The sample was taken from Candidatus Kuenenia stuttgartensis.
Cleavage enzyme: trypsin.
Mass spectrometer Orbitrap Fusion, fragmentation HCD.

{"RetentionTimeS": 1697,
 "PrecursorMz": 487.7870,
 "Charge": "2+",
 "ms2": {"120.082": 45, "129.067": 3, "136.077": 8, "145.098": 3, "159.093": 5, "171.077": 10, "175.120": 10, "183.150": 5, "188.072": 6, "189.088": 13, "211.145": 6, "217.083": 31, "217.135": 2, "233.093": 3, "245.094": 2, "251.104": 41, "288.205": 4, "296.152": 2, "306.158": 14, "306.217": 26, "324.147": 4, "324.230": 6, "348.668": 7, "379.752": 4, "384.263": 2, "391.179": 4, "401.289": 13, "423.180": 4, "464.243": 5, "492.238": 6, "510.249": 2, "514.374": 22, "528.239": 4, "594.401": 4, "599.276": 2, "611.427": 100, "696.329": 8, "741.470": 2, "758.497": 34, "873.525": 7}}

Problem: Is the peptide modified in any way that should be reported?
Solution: No modification to report.

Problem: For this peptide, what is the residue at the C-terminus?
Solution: That is arginine (R).

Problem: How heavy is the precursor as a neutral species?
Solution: 973.559 Da; that is (m/z − 1.00728) times 2.

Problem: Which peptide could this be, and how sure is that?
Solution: TDFPLLIR [0.99]

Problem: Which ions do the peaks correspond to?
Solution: y5 (611.427), Imm-F (120.082), y6 (758.497), b2 (217.083), y5^2 (306.217), y4 (514.374), a2 (189.088), y3 (401.289), y1 (175.120), y7 (873.525), internal-PL (211.145), internal-PLL (324.230), internal-PL-CO (183.150), y5-NH3 (594.401), y2 (288.205), y6^2 (379.752), y3-NH3 (384.263), y6-NH3 (741.470)

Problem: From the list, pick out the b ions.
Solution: b2.

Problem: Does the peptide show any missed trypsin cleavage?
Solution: None present.